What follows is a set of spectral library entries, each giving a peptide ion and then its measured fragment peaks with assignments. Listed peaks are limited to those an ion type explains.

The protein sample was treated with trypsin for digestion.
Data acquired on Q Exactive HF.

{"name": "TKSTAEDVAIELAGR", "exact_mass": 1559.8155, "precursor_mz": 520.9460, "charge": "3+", "peaks": [[157.133,128,"internal AI-28"],[175.118,334,"y1"],[185.128,117,"internal AI"],[232.140,145,"y2"],[243.133,69,"internal IE"],[303.176,349,"y3"],[416.260,648,"y4"],[527.292,35,"y5-18"],[545.302,999,"y5"],[658.386,456,"y6"],[729.422,291,"y7"],[733.334,302,"b7"],[832.401,77,"b8"],[903.435,229,"b9"]]}
Conf.: secure

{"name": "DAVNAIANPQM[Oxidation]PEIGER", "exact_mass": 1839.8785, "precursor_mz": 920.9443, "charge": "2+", "peaks": [[175.119,214,"y1"],[187.071,108,"b2"],[286.138,108,"b3"],[361.182,228,"y3"],[454.190,114,"b5-17"],[471.218,711,"b5"],[474.268,100,"y4"],[700.360,689,"y6"],[1008.510,959,"y9-64"],[1072.508,999,"y9"],[1122.550,140,"y10-64"],[1186.549,474,"y10"],[1193.588,386,"y11-64"],[1257.587,713,"y11"],[1370.670,164,"y12"]]}
Conf.: secure